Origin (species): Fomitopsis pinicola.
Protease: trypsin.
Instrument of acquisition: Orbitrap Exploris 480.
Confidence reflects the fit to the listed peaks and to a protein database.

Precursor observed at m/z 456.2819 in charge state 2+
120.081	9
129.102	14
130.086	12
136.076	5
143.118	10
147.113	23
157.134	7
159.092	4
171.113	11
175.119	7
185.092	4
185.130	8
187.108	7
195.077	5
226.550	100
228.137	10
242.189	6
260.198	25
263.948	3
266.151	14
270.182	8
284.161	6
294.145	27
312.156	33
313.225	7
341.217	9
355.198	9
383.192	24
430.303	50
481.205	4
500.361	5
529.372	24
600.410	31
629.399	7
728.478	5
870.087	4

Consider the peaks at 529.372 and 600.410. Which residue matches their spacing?
The residue mass of alanine (A) is 71.037, which matches the gap of 71.038.

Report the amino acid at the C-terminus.
Lysine [K].

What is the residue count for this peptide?
9 residues.

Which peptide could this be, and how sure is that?
  [Gln->pyro-Glu]-QTVAVGIIK	0.99

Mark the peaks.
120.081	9 [?]
129.102	14 [y1-H2O+]
130.086	12 [y1-NH3+]
136.076	5 [?]
143.118	10 [internal VA-CO]
147.113	23 [y1+]
157.134	7 [?]
159.092	4 [?]
171.113	11 [internal VA]
175.119	7 [?]
185.092	4 [a2+]
185.130	8 [?]
187.108	7 [?]
195.077	5 [b2-H2O+]
226.550	100 [?]
228.137	10 [?]
242.189	6 [y2-H2O+]
260.198	25 [y2+]
263.948	3 [?]
266.151	14 [?]
270.182	8 [internal VAV]
284.161	6 [a3+]
294.145	27 [b3-H2O+]
312.156	33 [b3+]
313.225	7 [?]
341.217	9 [internal AVGI]
355.198	9 [a4+]
383.192	24 [b4+]
430.303	50 [y4+]
481.205	4 [?]
500.361	5 [?]
529.372	24 [y5+]
600.410	31 [y6+]
629.399	7 [?]
728.478	5 [?]
870.087	4 [?]